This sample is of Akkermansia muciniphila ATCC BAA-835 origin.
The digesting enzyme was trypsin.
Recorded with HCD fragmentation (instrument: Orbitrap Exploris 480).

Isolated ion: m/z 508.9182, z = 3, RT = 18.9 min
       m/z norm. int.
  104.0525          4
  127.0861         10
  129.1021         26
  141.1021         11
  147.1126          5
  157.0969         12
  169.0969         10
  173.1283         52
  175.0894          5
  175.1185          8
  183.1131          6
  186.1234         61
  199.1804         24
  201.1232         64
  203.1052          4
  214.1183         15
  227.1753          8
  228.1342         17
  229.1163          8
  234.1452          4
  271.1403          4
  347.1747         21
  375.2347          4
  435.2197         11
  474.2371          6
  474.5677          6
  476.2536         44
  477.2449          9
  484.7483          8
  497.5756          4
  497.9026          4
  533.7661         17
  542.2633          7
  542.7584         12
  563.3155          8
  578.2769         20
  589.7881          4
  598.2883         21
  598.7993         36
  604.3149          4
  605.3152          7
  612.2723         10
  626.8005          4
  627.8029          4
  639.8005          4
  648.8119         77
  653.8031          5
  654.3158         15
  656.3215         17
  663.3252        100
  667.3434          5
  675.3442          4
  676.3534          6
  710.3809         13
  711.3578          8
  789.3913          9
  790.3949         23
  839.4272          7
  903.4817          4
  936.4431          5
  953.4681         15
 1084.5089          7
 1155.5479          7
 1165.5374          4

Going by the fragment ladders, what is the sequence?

Given a precursor m/z of 508.9182 and a charge of 3+, the neutral mass equals 1523.733 Da.

The y ladder begins at 19.018 (water plus a proton) and is read from the C-terminus:
y1 147.1126: +128.0948 = K
y2 234.1452: +87.0326 = S
y4 435.2197: +201.0745 = perhaps N + S (order unknown)
y5 563.3155: +128.0958 = K
y6 710.3809: +147.0654 = F
y7 839.4272: +129.0463 = E
y8 953.4681: +114.0409 = N
y9 1084.5089: +131.0408 = M
y10 1155.5479: +71.0390 = A
From the final y ion to the full peptide (MH+): 369.19 = unidentified residues

b series from the N-terminal end, starting value H+ (1.007):
b2 214.1183: +213.1110 = perhaps G + R, or N + V (order unknown)
b3 271.1403: +57.0220 = G

Given the precursor mass, the b ion at 271.1403 and the y ion at 1155.5479 break bonds that are 99.06 apart: V

Reading, N- to C-terminus: (213.1110 Da)GVAMNEFK(201.0745 Da)SK (unresolved stretches are given as masses).

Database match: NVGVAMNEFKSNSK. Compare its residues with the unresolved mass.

NV accounts for the 213.1110 gap (calc. 213.111).
SN accounts for the 201.0745 gap (calc. 201.075).
Total: 1523.740 Da calculated, 1523.733 Da from the precursor.

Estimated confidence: strong
Peak annotations: 104.05 = imm. M | 129.10 = y1-H2O | 147.11 = y1 | 186.12 = a2 | 214.12 = b2 | 228.13 = internal GVA | 234.15 = y2 | 271.14 = b3 | 435.22 = y4 | 477.24 = internal FKSN | 542.76 = y9²⁺ | 563.32 = y5 | 578.28 = y10²⁺ | 656.32 = y12²⁺ | 710.38 = y6 | 839.43 = y7 | 936.44 = y8-NH3 | 953.47 = y8 | 1084.51 = y9 | 1155.55 = y10